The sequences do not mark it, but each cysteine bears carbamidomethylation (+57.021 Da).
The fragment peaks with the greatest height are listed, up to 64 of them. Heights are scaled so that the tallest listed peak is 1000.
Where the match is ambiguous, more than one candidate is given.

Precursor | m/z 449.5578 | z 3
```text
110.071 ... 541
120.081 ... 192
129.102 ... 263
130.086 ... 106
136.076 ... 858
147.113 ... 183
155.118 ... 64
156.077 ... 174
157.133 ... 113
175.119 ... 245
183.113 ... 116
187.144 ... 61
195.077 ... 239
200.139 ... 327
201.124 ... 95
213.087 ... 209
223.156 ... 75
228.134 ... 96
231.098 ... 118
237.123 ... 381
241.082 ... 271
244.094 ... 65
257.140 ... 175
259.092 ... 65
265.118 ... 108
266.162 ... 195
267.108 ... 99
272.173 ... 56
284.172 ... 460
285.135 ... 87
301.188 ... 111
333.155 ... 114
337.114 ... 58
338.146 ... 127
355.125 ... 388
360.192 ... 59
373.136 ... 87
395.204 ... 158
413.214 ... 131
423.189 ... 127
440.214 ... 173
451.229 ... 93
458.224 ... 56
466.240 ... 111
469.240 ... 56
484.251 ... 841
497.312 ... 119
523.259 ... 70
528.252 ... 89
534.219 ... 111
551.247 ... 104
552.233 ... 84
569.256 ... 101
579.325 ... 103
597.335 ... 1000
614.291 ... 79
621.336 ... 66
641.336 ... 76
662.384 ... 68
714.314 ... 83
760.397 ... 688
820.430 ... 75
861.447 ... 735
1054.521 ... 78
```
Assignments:
y1: 147.113
y2: 284.172
y3: 413.214
y4: 484.251
y5: 597.335
y6: 760.397
y7: 861.447
b2: 259.092
b3: 373.136
y1-H2O: 129.102
y1-NH3: 130.086
y2-H2O: 266.162
y3-H2O: 395.204
y4-H2O: 466.240
y5-H2O: 579.325
b2-H2O: 241.082
b3-H2O: 355.125
b5-H2O: 569.256
a2: 231.098
NI-CO internal: 200.139
NI internal: 228.134
TY-CO internal: 237.123
EN internal: 244.094
TY internal: 265.118
EH internal: 267.108
AEH internal: 338.146
LAEH internal: 451.229
ENIT internal: 458.224
imm. H: 110.071
imm. Y: 136.076
Assignment: EENITYLAEHK (prob. 99%)
Formula: C59H91N15O21
Explained intensity: 70%
Bonds covered: 9 of 10
Observed mass: 1345.652 Da
Termini: one end was not made by the enzyme
Order taken from the database: none

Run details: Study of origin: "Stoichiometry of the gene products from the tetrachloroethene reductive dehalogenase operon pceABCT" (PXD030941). The peptides come from proteins digested with trypsin. Mass spectrometer used: Orbitrap Exploris 480.